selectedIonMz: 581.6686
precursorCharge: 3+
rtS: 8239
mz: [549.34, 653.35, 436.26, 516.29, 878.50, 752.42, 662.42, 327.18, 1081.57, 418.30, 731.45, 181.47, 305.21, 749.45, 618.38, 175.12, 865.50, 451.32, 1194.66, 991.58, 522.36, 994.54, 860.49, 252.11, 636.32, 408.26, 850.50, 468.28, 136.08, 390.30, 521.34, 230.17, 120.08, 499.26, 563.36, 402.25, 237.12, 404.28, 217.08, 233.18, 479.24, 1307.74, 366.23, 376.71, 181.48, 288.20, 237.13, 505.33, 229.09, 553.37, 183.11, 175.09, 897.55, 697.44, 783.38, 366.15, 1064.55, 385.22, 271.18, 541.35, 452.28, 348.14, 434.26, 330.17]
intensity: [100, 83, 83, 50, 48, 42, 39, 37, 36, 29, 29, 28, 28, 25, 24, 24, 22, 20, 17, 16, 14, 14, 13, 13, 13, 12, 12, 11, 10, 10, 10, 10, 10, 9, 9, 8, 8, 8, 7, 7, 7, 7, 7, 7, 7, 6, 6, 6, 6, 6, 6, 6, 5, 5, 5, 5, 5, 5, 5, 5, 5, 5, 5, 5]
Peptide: [+304.2071]-MIISELVHNNLR
Chance of being right: 0.99
Next best: nothing close
Modifications: a TMTpro tag on the N-terminus; Precursor error: +0.3 ppm; Bonds covered: 11 of 11
Explained peaks:
  175.12 y1
  288.20 y2
  402.25 y3
  516.29 y4
  653.35 y5
  327.18 y5^2+
  752.42 y6
  376.71 y6^2+
  865.50 y7
  994.54 y8
  1081.57 y9
  1194.66 y10
  1307.74 y11
  436.26 b1
  549.34 b2
  662.42 b3
  749.45 b4
  878.50 b5
  991.58 b6
  271.18 y2-17
  385.22 y3-17
  499.26 y4-17
  636.32 y5-17
  1064.55 y9-17
  731.45 b4-18
  860.49 b5-18
  408.26 a1
  521.34 a2
  850.50 a5
  217.08 int(SE)
  229.09 int(NN)
  237.13 int(VH)
  252.11 int(HN)
  330.17 int(ISE)
  366.15 int(HNN)
  479.24 int(HNNL)
  305.21 tag ion

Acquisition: Species in the dataset: Homo sapiens and Mus musculus. The sample: run type: fraction series; material: hippocampus; tmt channels: wild type and Crbn knockout mice (4 each); fraction: 7. Digest: trypsin. The fragmentation method was HCD, and the measurements were made on Orbitrap Eclipse.